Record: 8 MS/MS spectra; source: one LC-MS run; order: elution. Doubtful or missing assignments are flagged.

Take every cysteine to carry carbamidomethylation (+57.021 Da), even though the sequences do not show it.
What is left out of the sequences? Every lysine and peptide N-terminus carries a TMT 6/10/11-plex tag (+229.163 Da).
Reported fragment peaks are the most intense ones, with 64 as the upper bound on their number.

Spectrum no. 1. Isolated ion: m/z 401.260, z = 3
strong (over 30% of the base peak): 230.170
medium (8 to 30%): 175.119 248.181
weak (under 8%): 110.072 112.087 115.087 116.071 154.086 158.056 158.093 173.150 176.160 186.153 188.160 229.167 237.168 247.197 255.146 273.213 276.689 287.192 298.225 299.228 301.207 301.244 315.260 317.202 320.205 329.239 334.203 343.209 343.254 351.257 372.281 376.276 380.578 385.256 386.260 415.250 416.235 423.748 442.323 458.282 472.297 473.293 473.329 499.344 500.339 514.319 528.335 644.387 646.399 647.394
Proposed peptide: unassigned

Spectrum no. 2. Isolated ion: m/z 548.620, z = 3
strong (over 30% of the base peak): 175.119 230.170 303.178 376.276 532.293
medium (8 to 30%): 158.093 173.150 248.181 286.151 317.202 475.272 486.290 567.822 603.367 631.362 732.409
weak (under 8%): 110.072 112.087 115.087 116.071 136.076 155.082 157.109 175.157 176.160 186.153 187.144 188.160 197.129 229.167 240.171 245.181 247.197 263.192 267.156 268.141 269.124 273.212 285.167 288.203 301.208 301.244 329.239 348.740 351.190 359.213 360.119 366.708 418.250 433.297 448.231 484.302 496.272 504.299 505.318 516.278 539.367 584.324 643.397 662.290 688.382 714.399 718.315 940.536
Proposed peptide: not identified

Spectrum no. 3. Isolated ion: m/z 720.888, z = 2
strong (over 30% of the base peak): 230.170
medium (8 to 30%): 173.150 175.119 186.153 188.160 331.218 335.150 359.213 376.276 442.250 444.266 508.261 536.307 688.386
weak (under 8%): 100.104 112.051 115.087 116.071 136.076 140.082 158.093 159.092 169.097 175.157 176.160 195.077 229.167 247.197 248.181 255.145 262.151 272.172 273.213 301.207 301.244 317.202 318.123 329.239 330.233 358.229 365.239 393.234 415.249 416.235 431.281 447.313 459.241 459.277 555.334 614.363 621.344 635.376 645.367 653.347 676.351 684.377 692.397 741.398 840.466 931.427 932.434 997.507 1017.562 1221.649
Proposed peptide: VDPNGDGLTAPR
Confidence: 0.85
Close rivals: -
Elemental formula: C58[13C]4H102N17[15N]O21
Ion assignments: y1 at 175.12, y2 at 272.17, y6 at 614.36, b1 at 329.24, b2 at 444.27, b8 at 997.51, y1-NH3 at 158.09, y2-NH3 at 255.15, a1 at 301.24, tag ion at 230.17

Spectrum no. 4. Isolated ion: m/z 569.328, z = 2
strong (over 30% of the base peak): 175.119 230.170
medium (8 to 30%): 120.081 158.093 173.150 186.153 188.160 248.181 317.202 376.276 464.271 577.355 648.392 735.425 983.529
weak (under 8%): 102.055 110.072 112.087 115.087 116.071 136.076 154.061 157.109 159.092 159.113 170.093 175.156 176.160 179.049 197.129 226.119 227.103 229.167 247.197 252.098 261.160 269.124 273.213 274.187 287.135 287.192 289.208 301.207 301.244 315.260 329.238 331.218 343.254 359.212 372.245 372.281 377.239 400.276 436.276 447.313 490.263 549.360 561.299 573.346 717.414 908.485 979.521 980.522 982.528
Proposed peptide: AYIADVTR
Confidence: 0.45
Close rivals: -
Ion assignments: y1 at 175.12, y4 at 490.26, y5 at 561.30, b1 at 301.21, b2 at 464.27, b3 at 577.36, b4 at 648.39, y1-H2O at 157.11, y1-NH3 at 158.09, a1 at 273.21, a2 at 436.28, a3 at 549.36, Imm-R-NH3 at 112.09, Imm-Y at 136.08, tag ion at 230.17

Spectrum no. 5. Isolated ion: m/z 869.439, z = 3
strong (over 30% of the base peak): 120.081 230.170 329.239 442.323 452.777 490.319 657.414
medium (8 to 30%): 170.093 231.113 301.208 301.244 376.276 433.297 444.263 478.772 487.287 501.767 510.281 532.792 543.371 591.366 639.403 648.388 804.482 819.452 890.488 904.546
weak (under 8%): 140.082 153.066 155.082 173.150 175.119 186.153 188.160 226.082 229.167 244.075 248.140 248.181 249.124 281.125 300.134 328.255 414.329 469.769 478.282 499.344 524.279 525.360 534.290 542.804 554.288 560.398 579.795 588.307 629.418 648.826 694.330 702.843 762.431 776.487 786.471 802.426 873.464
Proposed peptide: none found

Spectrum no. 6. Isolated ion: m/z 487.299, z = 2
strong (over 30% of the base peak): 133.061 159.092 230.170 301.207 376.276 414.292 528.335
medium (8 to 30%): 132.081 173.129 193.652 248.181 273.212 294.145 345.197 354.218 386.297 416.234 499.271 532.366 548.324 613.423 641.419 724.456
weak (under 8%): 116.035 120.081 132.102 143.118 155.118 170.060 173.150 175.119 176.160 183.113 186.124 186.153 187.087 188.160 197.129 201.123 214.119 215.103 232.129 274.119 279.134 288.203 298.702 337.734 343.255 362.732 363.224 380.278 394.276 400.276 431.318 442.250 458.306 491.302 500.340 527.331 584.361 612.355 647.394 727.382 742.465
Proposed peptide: unassigned

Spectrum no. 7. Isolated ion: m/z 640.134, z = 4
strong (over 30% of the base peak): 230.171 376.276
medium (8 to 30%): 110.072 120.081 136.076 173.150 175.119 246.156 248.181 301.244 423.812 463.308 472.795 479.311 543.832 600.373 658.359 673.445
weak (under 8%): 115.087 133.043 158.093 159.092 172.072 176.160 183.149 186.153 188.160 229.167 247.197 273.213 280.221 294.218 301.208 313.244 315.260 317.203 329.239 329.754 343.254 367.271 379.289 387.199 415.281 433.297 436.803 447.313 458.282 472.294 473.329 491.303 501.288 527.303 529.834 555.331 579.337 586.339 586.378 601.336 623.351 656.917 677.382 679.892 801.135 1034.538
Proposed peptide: no peptide assigned

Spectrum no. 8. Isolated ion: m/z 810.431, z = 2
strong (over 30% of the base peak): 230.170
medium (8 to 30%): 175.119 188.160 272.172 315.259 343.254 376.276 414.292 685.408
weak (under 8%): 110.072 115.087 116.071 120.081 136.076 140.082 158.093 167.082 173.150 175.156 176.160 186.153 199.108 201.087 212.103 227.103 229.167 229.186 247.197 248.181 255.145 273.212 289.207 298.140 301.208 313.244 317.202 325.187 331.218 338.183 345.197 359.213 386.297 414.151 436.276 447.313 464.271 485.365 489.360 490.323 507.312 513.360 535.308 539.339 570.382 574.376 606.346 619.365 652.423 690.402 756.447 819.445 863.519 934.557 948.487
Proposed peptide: IFEAEELSAEPR
Confidence: 0.95
Close rivals: -
Elemental formula: C69[13C]4H115N16[15N]O24
Ion assignments: y1 at 175.12, y2 at 272.17, b1 at 343.25, b2 at 490.32, b3 at 619.37, b4 at 690.40, b5 at 819.45, b6 at 948.49, y1-NH3 at 158.09, y2-NH3 at 255.15, a1 at 315.26, int(AEP) at 298.14, Imm-F at 120.08, tag ion at 230.17

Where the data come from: Sampled organism(s): Emiliania huxleyi. Proteins were digested with trypsin. Fragmentation was carried out by HCD, with Q Exactive HF as the instrument.